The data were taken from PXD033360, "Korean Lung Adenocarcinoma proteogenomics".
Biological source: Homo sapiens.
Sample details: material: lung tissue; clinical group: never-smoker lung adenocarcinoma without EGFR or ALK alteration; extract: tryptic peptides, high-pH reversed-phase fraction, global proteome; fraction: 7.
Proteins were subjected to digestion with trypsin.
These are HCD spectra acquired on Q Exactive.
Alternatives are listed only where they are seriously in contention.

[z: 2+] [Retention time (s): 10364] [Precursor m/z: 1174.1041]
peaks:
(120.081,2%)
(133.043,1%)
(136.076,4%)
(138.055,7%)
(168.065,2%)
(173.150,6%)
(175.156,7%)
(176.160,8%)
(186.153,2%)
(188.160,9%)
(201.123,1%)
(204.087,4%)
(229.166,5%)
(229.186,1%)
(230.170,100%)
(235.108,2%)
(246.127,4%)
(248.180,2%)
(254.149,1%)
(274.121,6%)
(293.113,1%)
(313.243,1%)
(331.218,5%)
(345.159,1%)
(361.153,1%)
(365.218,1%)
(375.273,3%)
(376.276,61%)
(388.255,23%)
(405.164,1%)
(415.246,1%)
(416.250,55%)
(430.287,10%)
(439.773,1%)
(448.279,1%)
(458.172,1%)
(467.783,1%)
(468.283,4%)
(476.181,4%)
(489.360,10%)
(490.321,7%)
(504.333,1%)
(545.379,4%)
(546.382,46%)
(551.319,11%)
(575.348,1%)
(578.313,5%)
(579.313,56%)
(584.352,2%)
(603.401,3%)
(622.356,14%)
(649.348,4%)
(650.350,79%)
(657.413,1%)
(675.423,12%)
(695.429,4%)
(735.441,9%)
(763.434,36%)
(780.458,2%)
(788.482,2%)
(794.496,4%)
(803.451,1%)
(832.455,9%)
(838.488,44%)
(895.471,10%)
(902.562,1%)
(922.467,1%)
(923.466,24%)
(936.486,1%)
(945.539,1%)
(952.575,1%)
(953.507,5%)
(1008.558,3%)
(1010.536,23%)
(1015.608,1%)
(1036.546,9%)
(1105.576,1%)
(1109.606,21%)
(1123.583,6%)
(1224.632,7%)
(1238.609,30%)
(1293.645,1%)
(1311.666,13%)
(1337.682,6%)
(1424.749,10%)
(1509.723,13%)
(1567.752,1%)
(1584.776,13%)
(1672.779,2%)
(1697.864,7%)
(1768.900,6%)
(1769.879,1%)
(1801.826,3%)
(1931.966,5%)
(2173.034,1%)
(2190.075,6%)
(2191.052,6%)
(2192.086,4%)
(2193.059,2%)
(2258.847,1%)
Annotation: cleaved tag = 230.170 | b3 = 650.350 | y1 = 376.276 | b2 = 579.313 | b1 = 416.250 | y3 = 546.382 | y5 = 838.488 | b4 = 763.434 | b8 = 1238.609 | b5 = 923.466 | a1 = 388.255 | y7 = 1010.536 | y8 = 1109.606 | a3 = 622.356 | b11 = 1509.723 | y12 = 1584.776 | y10 = 1311.666 | y4 = 675.423 | a2 = 551.319 | y2 = 489.360 | a5 = 895.471 | y11 = 1424.749 | b6 = 1036.546 | a4 = 735.441 | y13 = 1697.864 | y9 = 1224.632 | b9 = 1337.682 | b7 = 1123.583 | y14 = 1768.900 | internal IC(cam) = 274.121 | y15 = 1931.966 | y6 = 953.507 | Imm-Y = 136.076 | internal C(cam)LSD = 476.181 | internal IC(cam)-28 = 246.127 | a6 = 1008.558 | b13 = 1801.826 | b12 = 1672.779 | internal YA = 235.108 | y4-18 = 657.413 | internal YE = 293.113 | internal C(cam)LS = 361.153 | y12-17 = 1567.752 | y6-17 = 936.486 | y10-18 = 1293.645 | internal AIC(cam) = 345.159 | Imm-C(cam) = 133.043 | internal LS = 201.123 | b7-18 = 1105.576
Candidates:
1) (tmt)-WYAIC(cam)LSDVGDYEGIK(tmt): very strong, 99%
Modifications: a TMT 6/10/11-plex tag on the N-terminus, carbamidomethylation on C5 and a TMT 6/10/11-plex tag on K16 | Explained intensity: 83% | Backbone bonds with an ion: 15 of 15 | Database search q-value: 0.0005 | Protein match: Regulator of microtubule dynamics protein 1 (RMDN1, Q96DB5) | Order not shown by the fragments: none